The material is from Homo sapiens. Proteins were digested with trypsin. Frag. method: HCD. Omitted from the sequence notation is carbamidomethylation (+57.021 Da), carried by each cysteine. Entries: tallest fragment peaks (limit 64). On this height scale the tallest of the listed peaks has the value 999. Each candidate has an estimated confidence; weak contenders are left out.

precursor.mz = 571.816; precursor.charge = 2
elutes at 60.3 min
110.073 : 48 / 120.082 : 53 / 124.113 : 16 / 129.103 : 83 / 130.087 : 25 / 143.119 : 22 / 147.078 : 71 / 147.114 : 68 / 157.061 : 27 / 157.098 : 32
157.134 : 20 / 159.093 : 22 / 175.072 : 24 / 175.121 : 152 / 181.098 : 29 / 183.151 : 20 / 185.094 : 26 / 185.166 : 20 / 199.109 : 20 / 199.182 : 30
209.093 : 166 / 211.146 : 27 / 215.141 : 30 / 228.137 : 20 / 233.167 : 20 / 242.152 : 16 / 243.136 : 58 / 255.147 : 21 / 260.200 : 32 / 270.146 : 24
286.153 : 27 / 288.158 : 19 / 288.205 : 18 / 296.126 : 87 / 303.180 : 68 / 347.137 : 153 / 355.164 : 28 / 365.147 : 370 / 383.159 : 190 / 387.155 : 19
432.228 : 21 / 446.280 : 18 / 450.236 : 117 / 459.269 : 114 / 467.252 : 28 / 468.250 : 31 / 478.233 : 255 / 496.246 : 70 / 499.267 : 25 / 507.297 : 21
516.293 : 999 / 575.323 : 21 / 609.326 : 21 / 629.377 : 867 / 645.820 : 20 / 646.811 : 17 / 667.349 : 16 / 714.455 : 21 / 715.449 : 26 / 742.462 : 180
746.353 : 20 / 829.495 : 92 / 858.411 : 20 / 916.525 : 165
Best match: EPSSLLGGVQR
Confidence: 99%
Modifications: none | Calculated monoisotopic mass: 1141.6091 Da | Matched intensity: 67% | Source protein: Protein KRBA1 (KRBA1, A5PL33) | Protein's organism: Homo sapiens | Observed mass: 1141.617 Da | Order taken from the database: G8-V9
Peak identities:
  129.103 int GV-CO
  147.078 int SS-CO
  157.061 int SS-H2O
  157.098 int GV
  175.072 int SS
  175.121 y1
  185.094 int PS
  199.109 a2
  209.093 b2-H2O
  228.137 int VQ
  270.146 int SSL-H2O
  286.153 y2-NH3
  288.158 int SSL
  296.126 b3-H2O
  303.180 y2
  383.159 b4-H2O
  459.269 y4
  496.246 b5-H2O
  499.267 y5-NH3
  507.297 y10²⁺
  516.293 y5
  609.326 b6-H2O
  629.377 y6
  742.462 y7
  829.495 y8
  916.525 y9